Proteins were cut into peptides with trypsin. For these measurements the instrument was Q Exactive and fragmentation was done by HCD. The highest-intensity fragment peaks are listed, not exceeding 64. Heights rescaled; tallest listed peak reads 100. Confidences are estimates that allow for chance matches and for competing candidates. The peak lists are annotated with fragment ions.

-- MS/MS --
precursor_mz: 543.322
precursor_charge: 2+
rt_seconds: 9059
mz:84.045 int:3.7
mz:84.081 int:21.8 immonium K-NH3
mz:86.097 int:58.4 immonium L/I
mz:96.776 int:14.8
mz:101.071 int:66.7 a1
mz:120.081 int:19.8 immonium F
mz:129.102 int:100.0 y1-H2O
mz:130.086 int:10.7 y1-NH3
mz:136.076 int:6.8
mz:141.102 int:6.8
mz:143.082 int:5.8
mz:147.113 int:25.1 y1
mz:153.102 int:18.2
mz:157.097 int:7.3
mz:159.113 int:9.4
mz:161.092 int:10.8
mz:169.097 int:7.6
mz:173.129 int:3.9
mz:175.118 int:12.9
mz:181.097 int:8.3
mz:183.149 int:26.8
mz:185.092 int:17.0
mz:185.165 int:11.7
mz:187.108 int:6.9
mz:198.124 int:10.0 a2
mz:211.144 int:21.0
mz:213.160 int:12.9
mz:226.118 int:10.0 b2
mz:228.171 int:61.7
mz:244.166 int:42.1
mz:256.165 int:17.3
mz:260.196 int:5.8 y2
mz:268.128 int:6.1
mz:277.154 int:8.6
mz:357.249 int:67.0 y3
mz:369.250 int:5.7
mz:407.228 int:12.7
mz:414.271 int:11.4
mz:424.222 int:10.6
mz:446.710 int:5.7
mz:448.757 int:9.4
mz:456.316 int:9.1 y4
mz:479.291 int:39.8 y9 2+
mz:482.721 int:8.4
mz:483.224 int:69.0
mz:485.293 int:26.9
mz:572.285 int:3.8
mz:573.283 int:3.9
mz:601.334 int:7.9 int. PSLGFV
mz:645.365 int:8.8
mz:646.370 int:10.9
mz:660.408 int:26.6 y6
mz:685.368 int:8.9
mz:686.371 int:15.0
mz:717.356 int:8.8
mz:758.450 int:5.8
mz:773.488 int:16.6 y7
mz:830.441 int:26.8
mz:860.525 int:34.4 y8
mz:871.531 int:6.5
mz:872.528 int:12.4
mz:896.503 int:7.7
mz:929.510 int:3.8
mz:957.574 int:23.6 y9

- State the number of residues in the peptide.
  The peptide has 10 residues.

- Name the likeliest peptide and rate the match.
  1. [+57.0215]-APSLGFVPLK: strong

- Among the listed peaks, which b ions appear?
  b2.

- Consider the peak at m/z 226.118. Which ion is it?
  The peak at m/z 226.118 is b2: the first 2 residues (AP), charge 1+.

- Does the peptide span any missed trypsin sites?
  Count: 0.

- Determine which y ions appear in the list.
  y1, y2, y3, y4, y6, y7, y8 and y9.